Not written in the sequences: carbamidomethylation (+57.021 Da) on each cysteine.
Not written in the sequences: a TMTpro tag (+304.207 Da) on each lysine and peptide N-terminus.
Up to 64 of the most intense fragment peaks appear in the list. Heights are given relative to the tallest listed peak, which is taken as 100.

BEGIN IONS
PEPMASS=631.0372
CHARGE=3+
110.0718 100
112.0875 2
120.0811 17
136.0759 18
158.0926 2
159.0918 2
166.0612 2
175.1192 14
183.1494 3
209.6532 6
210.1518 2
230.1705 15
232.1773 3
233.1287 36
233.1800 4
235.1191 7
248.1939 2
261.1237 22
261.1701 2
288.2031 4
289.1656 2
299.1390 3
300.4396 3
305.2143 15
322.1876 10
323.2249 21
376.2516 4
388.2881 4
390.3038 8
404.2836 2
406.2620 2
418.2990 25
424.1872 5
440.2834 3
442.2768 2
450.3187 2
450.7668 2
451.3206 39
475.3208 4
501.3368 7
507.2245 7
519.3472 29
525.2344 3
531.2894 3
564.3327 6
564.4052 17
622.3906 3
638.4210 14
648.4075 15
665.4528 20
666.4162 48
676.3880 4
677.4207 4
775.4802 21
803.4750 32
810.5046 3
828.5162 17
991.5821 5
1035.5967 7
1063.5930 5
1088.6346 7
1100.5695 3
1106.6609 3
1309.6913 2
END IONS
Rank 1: ITFHPYYTIK
Confidence: firm
Mods: only the fixed ones | Intensity explained: 78% | Backbone bonds with an ion: 9 of 9 | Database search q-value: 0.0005
What each peak is: 110.0718: imm(H); 120.0811: imm(F); 136.0759: imm(Y); 233.1287: int(PY-CO); 235.1191: int(HP); 261.1237: int(PY); 305.2143: whole tag; 390.3038: a_1; 418.2990: b_1; 424.1872: int(PYY); 450.7668: b_5^2; 451.3206: y_1; 501.3368: b_2-H2O; 519.3472: b_2; 525.2344: int(PYYT); 564.4052: y_2; 638.4210: a_3; 648.4075: b_3-H2O; 665.4528: y_3; 666.4162: b_3; 775.4802: a_4; 803.4750: b_4; 810.5046: y_4-H2O; 828.5162: y_4; 991.5821: y_5; 1035.5967: a_6; 1063.5930: b_6; 1088.6346: y_6; 1309.6913: b_8-H2O

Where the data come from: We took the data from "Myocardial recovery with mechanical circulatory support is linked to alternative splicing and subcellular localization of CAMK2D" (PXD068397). This one is from Homo sapiens. Digested with trypsin. The measurements were made on Q Exactive HF-X. Fragment m/z values are singly charged equivalents where a charge could be assigned, and as recorded otherwise.